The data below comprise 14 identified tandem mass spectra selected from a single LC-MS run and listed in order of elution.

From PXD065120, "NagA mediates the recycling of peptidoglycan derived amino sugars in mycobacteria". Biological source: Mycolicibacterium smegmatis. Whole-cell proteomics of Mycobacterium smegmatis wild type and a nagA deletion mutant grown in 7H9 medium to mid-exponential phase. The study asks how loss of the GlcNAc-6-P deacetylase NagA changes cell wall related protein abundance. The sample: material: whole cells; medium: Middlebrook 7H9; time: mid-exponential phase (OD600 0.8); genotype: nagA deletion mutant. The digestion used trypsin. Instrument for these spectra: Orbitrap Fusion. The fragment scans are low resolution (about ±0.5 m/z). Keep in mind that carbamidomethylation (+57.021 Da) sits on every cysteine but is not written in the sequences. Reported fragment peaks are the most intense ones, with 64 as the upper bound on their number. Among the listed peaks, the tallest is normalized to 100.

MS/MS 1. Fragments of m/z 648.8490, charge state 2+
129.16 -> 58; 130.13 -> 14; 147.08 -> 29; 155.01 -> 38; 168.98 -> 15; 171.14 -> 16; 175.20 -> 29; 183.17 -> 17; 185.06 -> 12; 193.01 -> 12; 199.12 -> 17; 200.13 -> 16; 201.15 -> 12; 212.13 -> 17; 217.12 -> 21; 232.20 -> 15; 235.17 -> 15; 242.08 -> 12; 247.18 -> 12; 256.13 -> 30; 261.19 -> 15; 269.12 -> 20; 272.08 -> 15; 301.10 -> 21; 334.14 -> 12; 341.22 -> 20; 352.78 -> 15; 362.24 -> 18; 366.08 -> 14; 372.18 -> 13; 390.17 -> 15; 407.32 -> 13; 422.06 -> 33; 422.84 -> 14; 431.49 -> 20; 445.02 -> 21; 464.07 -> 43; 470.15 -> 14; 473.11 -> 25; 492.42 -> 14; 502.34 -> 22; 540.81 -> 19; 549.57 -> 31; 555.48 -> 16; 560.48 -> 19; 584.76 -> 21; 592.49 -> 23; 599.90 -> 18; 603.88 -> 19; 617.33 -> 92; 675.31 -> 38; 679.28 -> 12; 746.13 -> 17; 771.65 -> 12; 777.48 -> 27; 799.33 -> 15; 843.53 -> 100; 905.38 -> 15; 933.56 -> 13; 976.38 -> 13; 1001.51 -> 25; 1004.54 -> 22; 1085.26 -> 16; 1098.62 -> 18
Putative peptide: VVPGTPAAETQAR (prob. 99%)
PTMs: none
Theoretical neutral mass: 1295.6834 Da
Precursor error: +0.1 ppm
Taxon: Mycolicibacterium smegmatis
Measured neutral mass: 1295.683 Da
Assigned peaks: 175.20 -> y(1), 675.31 -> y(6), 843.53 -> y(8), 422.06 -> y(8)^2, 1001.51 -> y(10), 1098.62 -> y(11), 549.57 -> y(11)^2, 199.12 -> b(2), 464.07 -> y(9)-H2O^2, 171.14 -> a(2)

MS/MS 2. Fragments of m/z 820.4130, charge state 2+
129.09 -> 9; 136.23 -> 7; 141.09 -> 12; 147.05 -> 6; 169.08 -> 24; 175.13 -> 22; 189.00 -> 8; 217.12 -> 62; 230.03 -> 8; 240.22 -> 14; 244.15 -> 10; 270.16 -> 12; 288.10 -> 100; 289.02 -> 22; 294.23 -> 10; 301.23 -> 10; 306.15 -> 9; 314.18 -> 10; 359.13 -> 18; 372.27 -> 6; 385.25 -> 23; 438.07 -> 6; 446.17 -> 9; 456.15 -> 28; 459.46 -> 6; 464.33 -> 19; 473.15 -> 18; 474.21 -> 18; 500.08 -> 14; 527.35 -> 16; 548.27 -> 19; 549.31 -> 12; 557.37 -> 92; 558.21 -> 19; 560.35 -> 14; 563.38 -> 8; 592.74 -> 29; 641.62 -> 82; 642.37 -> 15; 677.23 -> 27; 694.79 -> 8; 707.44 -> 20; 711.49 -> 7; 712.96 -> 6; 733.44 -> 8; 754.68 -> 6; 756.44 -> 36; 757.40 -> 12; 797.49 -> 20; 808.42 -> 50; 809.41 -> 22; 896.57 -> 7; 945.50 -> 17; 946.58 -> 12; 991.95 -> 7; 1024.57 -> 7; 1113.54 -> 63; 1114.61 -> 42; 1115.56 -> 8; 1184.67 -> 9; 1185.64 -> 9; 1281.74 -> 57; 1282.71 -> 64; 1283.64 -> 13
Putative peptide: TDAAPAPAHTFSQGIR (prob. 99%)
PTMs: none
Theoretical neutral mass: 1638.8114 Da
Precursor error: +0.0 ppm
Taxon: Mycolicibacterium smegmatis
Measured neutral mass: 1638.811 Da
Assigned peaks: 175.13 -> y(1), 560.35 -> y(5), 707.44 -> y(6), 808.42 -> y(7), 945.50 -> y(8), 1113.54 -> y(10), 557.37 -> y(10)^2, 1184.67 -> y(11), 592.74 -> y(11)^2, 1281.74 -> y(12), 641.62 -> y(12)^2, 217.12 -> b(2), 359.13 -> b(4), 456.15 -> b(5), 527.35 -> b(6), 733.44 -> b(15)^2, 438.07 -> b(5)-H2O, 189.00 -> a(2), 270.16 -> y(2)-H2O or b(3)-H2O, 288.10 -> b(3) or y(2), 473.15 -> y(4) or y(8)^2, 809.41 -> y(7) iso1, 946.58 -> y(8) iso1, 1114.61 -> y(10) iso1

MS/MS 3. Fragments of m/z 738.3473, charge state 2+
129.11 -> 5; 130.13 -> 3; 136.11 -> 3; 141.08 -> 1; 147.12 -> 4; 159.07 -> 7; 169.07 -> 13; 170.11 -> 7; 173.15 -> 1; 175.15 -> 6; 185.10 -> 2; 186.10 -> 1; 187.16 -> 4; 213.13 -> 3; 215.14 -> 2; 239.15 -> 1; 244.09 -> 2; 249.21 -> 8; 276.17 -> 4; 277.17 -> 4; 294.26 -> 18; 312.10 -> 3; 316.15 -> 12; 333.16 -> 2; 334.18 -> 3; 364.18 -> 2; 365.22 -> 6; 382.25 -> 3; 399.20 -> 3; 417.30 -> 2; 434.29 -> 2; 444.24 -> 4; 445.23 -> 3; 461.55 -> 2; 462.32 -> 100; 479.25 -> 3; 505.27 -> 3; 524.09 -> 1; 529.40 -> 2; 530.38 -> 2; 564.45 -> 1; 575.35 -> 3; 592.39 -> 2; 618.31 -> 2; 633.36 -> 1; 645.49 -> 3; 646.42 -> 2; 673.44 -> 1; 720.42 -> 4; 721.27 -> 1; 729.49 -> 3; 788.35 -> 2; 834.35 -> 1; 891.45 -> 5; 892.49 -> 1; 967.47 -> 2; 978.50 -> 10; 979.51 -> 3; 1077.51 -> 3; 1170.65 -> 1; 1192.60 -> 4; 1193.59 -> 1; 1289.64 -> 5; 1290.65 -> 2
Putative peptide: WPDVSGNSQATGTR (prob. 99%)
PTMs: none
Theoretical neutral mass: 1474.6801 Da
Precursor error: -0.0 ppm
Taxon: Mycolicibacterium smegmatis
Measured neutral mass: 1474.680 Da
Assigned peaks: 175.15 -> y(1), 276.17 -> y(2), 333.16 -> y(3), 434.29 -> y(4), 505.27 -> y(5), 633.36 -> y(6), 720.42 -> y(7), 891.45 -> y(9), 978.50 -> y(10), 1077.51 -> y(11), 1192.60 -> y(12), 1289.64 -> y(13), 645.49 -> y(13)^2, 399.20 -> b(3), 316.15 -> y(3)-NH3, 729.49 -> precursor-H2O^2, 721.27 -> y(7) iso1, 892.49 -> y(9) iso1, 979.51 -> y(10) iso1, 1193.59 -> y(12) iso1, 1290.65 -> y(13) iso1

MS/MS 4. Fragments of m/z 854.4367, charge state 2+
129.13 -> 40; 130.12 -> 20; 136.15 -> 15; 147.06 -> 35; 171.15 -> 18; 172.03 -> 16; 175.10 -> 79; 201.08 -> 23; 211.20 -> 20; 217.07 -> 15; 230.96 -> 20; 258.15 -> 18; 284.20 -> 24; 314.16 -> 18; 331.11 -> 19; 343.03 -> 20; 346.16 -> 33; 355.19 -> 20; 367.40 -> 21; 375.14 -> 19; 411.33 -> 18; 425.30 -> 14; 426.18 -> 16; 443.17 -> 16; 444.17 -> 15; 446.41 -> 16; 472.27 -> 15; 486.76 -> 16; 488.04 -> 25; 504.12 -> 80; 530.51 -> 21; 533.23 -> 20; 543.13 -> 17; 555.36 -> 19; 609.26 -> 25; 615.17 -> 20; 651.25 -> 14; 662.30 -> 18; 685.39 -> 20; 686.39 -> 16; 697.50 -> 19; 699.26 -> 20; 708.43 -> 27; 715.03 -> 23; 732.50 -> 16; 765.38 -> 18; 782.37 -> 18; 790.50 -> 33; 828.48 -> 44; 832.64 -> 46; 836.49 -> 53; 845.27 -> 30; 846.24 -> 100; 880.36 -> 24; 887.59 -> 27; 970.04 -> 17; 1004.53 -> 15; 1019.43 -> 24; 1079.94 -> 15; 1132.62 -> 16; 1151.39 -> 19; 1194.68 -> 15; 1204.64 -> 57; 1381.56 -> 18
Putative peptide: RVASTLAEGGFDVTER (prob. 90%)
PTMs: none
Theoretical neutral mass: 1706.8588 Da
Precursor error: +0.0 ppm
Taxon: Mycolicibacterium smegmatis
Measured neutral mass: 1706.859 Da
Assigned peaks: 175.10 -> y(1), 504.12 -> y(4), 880.36 -> y(8), 1381.56 -> y(13), 699.26 -> b(7), 828.48 -> b(8), 1204.64 -> b(12), 129.13 -> a(1), 845.27 -> precursor-H2O^2, 846.24 -> precursor-NH3^2

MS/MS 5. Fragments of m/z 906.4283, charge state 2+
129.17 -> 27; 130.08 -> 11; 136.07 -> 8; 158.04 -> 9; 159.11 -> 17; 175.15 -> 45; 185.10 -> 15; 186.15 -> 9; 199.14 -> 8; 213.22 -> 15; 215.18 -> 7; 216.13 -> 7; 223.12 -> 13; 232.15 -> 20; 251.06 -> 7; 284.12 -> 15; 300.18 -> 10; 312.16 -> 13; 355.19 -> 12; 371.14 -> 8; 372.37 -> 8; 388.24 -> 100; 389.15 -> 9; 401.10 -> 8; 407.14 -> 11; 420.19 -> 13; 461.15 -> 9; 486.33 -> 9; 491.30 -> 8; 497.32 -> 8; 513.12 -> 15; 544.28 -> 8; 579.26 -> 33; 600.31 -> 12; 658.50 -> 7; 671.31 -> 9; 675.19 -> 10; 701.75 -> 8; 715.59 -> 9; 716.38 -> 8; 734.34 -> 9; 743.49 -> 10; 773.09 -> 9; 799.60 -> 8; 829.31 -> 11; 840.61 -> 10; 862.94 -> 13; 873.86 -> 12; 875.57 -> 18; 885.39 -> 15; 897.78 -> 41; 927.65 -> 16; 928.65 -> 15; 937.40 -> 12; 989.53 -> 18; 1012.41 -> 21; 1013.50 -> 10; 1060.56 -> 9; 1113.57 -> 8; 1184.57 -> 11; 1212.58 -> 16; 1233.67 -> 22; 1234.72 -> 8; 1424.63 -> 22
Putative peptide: SYRGDMINGFAPDAAAR (prob. 99%)
PTMs: none
Theoretical neutral mass: 1810.8421 Da
Precursor error: -0.0 ppm
Taxon: Mycolicibacterium smegmatis
Measured neutral mass: 1810.842 Da
Assigned peaks: 175.15 -> y(1), 388.24 -> y(4), 600.31 -> y(6), 671.31 -> y(7), 875.57 -> y(9), 989.53 -> y(10), 1233.67 -> y(12), 862.94 -> y(16)^2, 251.06 -> b(2), 407.14 -> b(3), 579.26 -> b(5), 937.40 -> b(8), 1212.58 -> b(11), 1424.63 -> b(13), 158.04 -> y(1)-NH3, 300.18 -> y(3)-NH3, 371.14 -> y(4)-NH3, 223.12 -> a(2), 1113.57 -> a(10), 1184.57 -> a(11), 486.33 -> y(5)-NH3 or y(10)-H2O^2, 897.78 -> precursor-H2O^2, 136.07 -> imm. Y, 1234.72 -> y(12) iso1

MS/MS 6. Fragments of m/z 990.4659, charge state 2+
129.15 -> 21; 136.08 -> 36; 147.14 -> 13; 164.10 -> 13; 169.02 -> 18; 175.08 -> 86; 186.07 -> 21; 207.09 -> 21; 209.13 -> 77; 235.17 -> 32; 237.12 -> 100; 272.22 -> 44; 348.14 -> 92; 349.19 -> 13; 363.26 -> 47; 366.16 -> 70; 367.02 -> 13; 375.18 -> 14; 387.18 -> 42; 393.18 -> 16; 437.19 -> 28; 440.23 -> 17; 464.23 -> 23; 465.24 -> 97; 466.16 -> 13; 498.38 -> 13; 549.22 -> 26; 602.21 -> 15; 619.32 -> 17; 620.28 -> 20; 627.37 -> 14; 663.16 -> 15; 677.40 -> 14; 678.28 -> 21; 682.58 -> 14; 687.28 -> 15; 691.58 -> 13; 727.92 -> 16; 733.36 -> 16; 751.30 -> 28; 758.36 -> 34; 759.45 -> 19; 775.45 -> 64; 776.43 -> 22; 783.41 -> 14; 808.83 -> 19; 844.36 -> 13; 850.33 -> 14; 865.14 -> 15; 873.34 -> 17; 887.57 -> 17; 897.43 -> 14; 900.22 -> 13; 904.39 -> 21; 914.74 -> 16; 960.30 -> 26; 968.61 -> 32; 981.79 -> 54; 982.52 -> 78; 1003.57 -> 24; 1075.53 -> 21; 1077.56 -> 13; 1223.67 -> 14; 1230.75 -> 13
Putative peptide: YAQYTNFTSEPEAFRR (prob. 99%)
PTMs: none
Theoretical neutral mass: 1978.9173 Da
Precursor error: -0.0 ppm
Taxon: Mycolicibacterium smegmatis
Measured neutral mass: 1978.917 Da
Assigned peaks: 175.08 -> y(1), 549.22 -> y(4), 678.28 -> y(5), 775.45 -> y(6), 904.39 -> y(7), 620.28 -> y(10)^2, 677.40 -> y(11)^2, 727.92 -> y(12)^2, 873.34 -> y(14)^2, 235.17 -> b(2), 363.26 -> b(3), 627.37 -> b(5), 1075.53 -> y(9)-NH3, 207.09 -> a(2), 981.79 -> precursor-H2O^2, 776.43 -> y(6) iso1

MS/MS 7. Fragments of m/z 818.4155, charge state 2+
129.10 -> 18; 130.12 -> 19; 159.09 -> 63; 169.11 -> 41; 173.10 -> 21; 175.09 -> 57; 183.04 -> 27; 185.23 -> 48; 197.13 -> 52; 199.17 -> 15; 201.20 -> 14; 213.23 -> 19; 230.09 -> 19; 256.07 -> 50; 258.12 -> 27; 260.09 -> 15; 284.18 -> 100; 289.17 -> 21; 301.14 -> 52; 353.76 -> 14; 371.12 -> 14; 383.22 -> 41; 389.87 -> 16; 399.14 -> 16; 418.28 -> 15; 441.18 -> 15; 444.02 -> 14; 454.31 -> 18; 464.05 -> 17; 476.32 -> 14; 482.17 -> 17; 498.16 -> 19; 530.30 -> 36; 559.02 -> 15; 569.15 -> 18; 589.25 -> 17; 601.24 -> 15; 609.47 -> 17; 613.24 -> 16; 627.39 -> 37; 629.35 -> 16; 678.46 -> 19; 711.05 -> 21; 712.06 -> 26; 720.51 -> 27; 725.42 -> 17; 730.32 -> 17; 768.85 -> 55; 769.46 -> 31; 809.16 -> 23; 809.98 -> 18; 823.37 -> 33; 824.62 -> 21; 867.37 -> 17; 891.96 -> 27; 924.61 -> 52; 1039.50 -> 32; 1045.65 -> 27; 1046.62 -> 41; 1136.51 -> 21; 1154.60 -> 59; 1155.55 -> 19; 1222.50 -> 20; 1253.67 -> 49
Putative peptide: VPWVDDTGHVQINR (prob. 99%)
PTMs: none
Theoretical neutral mass: 1634.8165 Da
Precursor error: -0.0 ppm
Taxon: Mycolicibacterium smegmatis
Measured neutral mass: 1634.816 Da
Assigned peaks: 175.09 -> y(1), 289.17 -> y(2), 530.30 -> y(4), 629.35 -> y(5), 823.37 -> y(7), 924.61 -> y(8), 1039.50 -> y(9), 1154.60 -> y(10), 1253.67 -> y(11), 627.39 -> y(11)^2, 720.51 -> y(12)^2, 768.85 -> y(13)^2, 197.13 -> b(2), 383.22 -> b(3), 482.17 -> b(4), 1136.51 -> y(10)-H2O, 169.11 -> a(2), 454.31 -> a(4), 159.09 -> imm. W, 1155.55 -> y(10) iso1

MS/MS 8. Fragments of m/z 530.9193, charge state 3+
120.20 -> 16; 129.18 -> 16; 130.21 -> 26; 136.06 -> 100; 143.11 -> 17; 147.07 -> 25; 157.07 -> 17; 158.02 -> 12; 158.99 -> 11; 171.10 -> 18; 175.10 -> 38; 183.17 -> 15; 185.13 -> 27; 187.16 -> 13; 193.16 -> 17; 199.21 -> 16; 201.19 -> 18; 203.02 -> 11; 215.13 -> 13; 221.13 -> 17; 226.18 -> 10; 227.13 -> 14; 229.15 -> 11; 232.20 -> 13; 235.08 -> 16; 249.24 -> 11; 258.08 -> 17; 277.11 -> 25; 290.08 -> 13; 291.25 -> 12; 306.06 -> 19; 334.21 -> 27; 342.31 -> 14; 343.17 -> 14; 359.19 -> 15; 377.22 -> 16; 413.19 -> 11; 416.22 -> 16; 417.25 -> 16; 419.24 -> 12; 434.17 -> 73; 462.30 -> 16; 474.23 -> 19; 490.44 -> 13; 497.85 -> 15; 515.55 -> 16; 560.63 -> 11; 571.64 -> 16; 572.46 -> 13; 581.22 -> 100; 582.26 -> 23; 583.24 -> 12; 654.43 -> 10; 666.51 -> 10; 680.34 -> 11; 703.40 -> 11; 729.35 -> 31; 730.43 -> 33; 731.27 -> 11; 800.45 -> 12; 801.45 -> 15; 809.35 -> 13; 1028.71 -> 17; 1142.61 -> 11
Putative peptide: LAYAAYEEVFGSDR (prob. 99%)
PTMs: none
Theoretical neutral mass: 1589.7362 Da
Precursor error: -0.1 ppm
Taxon: Mycolicibacterium smegmatis
Measured neutral mass: 1589.736 Da
Assigned peaks: 175.10 -> y(1), 290.08 -> y(2), 377.22 -> y(3), 434.17 -> y(4), 581.22 -> y(5), 680.34 -> y(6), 809.35 -> y(7), 185.13 -> b(2), 419.24 -> b(4), 490.44 -> b(5), 359.19 -> y(3)-H2O, 416.22 -> y(4)-H2O, 417.25 -> y(4)-NH3, 730.43 -> y(13)-H2O^2, 157.07 -> a(2) or y(1)-H2O, 120.20 -> imm. F, 136.06 -> imm. Y, 582.26 -> y(5) iso1

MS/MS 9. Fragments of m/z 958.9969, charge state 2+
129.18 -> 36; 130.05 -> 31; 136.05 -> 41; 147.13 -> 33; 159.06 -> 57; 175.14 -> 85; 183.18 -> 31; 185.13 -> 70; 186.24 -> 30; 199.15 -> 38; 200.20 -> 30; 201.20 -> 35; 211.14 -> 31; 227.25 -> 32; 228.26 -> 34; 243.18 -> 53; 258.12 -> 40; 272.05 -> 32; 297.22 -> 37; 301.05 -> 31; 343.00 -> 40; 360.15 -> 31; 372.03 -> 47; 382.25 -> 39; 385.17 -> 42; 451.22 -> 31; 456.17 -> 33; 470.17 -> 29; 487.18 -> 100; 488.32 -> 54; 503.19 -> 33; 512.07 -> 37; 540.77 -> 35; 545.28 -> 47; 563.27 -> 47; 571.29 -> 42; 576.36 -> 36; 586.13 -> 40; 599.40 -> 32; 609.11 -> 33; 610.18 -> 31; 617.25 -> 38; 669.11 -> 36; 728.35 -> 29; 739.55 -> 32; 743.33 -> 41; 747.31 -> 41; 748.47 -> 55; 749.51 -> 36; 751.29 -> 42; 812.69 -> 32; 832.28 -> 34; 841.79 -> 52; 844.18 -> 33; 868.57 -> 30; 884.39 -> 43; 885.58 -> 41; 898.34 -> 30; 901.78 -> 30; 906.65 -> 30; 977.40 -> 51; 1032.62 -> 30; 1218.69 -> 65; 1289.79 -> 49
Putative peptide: EISGFGIHVTAIEPGSFR (prob. 90%)
PTMs: none
Theoretical neutral mass: 1915.9792 Da
Precursor error: +0.0 ppm
Taxon: Mycolicibacterium smegmatis
Measured neutral mass: 1915.979 Da
Assigned peaks: 175.14 -> y(1), 563.27 -> y(5), 977.40 -> y(9), 243.18 -> b(2)

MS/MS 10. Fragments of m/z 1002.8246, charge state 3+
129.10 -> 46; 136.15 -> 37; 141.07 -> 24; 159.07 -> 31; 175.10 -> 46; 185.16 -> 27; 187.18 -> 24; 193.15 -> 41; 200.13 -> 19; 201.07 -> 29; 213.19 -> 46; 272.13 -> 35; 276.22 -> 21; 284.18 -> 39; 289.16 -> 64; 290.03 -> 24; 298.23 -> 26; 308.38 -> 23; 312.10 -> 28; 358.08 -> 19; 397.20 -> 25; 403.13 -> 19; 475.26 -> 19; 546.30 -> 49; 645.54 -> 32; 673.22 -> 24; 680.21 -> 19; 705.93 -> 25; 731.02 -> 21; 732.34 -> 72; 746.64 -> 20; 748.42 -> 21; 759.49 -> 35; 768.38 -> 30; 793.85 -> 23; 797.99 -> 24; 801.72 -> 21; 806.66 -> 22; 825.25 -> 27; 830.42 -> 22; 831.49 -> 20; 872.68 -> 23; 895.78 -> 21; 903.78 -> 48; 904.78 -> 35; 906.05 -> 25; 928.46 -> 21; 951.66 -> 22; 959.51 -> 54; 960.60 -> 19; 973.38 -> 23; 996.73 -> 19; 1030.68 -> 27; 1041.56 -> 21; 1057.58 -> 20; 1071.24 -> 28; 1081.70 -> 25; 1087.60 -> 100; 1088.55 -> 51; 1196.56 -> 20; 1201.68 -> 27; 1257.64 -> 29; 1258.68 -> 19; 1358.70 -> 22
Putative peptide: FKDLHTGELYDDTITGIGAGGIWAADNR (prob. 99%)
PTMs: none
Theoretical neutral mass: 3005.4519 Da
Precursor error: +0.0 ppm
Taxon: Mycolicibacterium smegmatis
Measured neutral mass: 3005.452 Da
Assigned peaks: 175.10 -> y(1), 289.16 -> y(2), 475.26 -> y(4), 546.30 -> y(5), 732.34 -> y(6), 959.51 -> y(9), 1087.60 -> y(11), 1257.64 -> y(13), 1358.70 -> y(14), 680.21 -> y(14)^2, 276.22 -> b(2), 928.46 -> b(8), 1041.56 -> b(9), 768.38 -> b(13)^2, 825.25 -> b(14)^2, 903.78 -> b(16)^2, 1081.70 -> b(21)^2, 272.13 -> y(2)-NH3, 951.66 -> b(17)-H2O^2, 759.49 -> b(22)^3 or b(13)-H2O^2, 136.15 -> imm. Y, 159.07 -> imm. W, 1088.55 -> y(11) iso1, 1258.68 -> y(13) iso1

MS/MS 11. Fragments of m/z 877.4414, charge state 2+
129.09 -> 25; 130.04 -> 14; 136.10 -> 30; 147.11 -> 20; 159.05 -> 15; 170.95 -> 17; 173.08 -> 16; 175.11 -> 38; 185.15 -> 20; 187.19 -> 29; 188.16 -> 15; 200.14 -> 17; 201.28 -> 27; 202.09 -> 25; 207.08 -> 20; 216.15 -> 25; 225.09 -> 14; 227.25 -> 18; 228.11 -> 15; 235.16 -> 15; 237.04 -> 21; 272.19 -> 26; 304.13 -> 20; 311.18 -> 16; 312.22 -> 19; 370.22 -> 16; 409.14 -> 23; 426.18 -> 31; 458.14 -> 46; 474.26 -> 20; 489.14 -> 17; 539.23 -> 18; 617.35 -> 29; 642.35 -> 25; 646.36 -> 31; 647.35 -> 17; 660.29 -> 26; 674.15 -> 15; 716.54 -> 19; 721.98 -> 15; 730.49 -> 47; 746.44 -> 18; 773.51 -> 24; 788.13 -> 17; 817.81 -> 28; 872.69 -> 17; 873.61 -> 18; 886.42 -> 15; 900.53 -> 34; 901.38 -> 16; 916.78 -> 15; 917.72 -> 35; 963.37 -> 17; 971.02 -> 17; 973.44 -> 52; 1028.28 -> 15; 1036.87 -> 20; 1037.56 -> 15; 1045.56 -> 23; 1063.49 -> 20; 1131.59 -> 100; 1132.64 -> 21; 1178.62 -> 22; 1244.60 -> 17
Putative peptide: YTGSTLGTSLLSDWPR (prob. 99%)
PTMs: none
Theoretical neutral mass: 1752.8683 Da
Precursor error: -0.0 ppm
Taxon: Mycolicibacterium smegmatis
Measured neutral mass: 1752.868 Da
Assigned peaks: 175.11 -> y(1), 272.19 -> y(2), 458.14 -> y(3), 660.29 -> y(5), 773.51 -> y(6), 886.42 -> y(7), 973.44 -> y(8), 1131.59 -> y(10), 1244.60 -> y(11), 409.14 -> b(4), 304.13 -> b(3)-H2O, 963.37 -> b(10)-H2O, 237.04 -> a(2), 159.05 -> imm. W, 1132.64 -> y(10) iso1

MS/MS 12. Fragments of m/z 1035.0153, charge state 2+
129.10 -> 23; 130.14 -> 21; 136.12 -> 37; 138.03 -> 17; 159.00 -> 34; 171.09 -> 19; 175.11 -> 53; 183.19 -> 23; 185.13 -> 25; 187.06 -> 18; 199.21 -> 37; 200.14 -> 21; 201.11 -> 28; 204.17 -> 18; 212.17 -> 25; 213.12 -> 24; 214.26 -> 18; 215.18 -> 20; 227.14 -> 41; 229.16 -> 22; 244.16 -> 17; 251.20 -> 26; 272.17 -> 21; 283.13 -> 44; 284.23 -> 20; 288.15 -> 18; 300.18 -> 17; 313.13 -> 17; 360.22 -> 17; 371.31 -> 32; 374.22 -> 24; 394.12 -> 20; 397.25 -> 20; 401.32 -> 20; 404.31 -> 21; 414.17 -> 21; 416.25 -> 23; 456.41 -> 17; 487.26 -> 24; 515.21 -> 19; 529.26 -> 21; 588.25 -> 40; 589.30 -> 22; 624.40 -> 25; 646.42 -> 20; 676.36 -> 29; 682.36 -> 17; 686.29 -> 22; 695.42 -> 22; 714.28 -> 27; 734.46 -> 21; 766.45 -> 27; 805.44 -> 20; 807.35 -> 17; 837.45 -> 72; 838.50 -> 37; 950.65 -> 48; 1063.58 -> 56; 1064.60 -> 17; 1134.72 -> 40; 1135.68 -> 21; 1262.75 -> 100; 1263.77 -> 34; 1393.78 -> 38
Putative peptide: YDDPNAMGAALIAAAHAAGIR (prob. 99%)
PTMs: none
Theoretical neutral mass: 2068.0160 Da
Precursor error: +0.0 ppm
Taxon: Mycolicibacterium smegmatis
Measured neutral mass: 2068.016 Da
Assigned peaks: 175.11 -> y(1), 288.15 -> y(2), 416.25 -> y(4), 487.26 -> y(5), 624.40 -> y(6), 695.42 -> y(7), 766.45 -> y(8), 837.45 -> y(9), 950.65 -> y(10), 1063.58 -> y(11), 1134.72 -> y(12), 1262.75 -> y(14), 1393.78 -> y(15), 394.12 -> b(3), 676.36 -> b(6), 807.35 -> b(7), 588.25 -> b(5)-NH3, 251.20 -> a(2), 838.50 -> y(9) iso1, 1064.60 -> y(11) iso1, 1135.68 -> y(12) iso1, 1263.77 -> y(14) iso1

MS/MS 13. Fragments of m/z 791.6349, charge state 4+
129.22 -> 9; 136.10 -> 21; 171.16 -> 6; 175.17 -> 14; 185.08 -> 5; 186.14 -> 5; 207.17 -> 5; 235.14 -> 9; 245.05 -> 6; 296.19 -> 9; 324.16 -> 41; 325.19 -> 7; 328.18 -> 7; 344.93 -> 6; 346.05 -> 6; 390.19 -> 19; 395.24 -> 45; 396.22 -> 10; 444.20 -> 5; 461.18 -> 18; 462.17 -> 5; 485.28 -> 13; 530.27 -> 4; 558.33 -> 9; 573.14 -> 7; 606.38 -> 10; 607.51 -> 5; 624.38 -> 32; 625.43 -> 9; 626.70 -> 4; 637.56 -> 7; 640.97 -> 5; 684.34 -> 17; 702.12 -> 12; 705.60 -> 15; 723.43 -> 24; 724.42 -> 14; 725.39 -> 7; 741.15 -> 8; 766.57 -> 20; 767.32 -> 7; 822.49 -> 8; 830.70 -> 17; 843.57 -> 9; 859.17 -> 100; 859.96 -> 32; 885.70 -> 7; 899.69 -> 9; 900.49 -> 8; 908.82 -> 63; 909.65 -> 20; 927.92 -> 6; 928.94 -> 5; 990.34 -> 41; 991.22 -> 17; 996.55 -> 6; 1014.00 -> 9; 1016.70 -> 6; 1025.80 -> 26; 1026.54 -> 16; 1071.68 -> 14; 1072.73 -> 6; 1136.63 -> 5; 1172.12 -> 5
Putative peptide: DTELDKAVSALHEAFGLGGDDEAVVYAGTGR (prob. 98%)
PTMs: none
Theoretical neutral mass: 3162.5106 Da
Precursor error: -0.0 ppm
Taxon: Mycolicibacterium smegmatis
Measured neutral mass: 3162.510 Da
Assigned peaks: 175.17 -> y(1), 390.19 -> y(4), 461.18 -> y(5), 624.38 -> y(6), 723.43 -> y(7), 822.49 -> y(8), 346.05 -> b(3), 702.12 -> b(6), 640.97 -> b(12)^2, 705.60 -> b(13)^2, 899.69 -> b(17)^2, 927.92 -> b(18)^2, 1014.00 -> b(20)^2, 1071.68 -> b(21)^2, 444.20 -> y(5)-NH3, 606.38 -> y(6)-H2O, 328.18 -> b(3)-H2O, 136.10 -> imm. Y, 462.17 -> y(5) iso1, 607.51 -> y(6)-H2O iso1, 625.43 -> y(6) iso1, 724.42 -> y(7) iso1

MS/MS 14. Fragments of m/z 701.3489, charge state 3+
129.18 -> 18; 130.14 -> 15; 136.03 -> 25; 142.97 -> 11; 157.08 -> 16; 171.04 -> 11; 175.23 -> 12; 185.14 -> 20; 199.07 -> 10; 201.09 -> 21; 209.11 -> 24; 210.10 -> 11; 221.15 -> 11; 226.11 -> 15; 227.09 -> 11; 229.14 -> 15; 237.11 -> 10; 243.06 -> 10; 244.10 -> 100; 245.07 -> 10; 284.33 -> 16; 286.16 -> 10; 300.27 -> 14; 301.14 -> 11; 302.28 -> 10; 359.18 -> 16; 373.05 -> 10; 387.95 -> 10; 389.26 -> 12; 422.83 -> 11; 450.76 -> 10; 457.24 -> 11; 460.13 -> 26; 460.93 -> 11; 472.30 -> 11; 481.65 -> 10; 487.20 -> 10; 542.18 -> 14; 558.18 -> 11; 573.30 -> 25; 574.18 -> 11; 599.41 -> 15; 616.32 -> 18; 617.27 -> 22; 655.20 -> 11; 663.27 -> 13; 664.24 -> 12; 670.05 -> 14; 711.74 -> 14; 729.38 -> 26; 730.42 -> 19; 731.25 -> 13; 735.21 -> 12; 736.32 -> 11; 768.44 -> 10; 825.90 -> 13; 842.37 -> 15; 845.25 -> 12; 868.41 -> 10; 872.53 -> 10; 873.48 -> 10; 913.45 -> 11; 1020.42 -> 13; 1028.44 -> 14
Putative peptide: ICDAISDSVLDALLEQDPK (prob. 99%)
PTMs: only the fixed ones
Theoretical neutral mass: 2101.0249 Da
Precursor error: -0.0 ppm
Taxon: Mycolicibacterium smegmatis
Measured neutral mass: 2101.025 Da
Assigned peaks: 244.10 -> y(2), 359.18 -> y(3), 487.20 -> y(4), 616.32 -> y(5), 729.38 -> y(6), 842.37 -> y(7), 913.45 -> y(8), 457.24 -> y(8)^2, 1028.44 -> y(9), 460.13 -> b(4), 573.30 -> b(5), 872.53 -> b(16)^2, 226.11 -> y(2)-H2O, 472.30 -> b(9)-H2O^2, 460.93 -> b(4) iso1, 574.18 -> b(5) iso1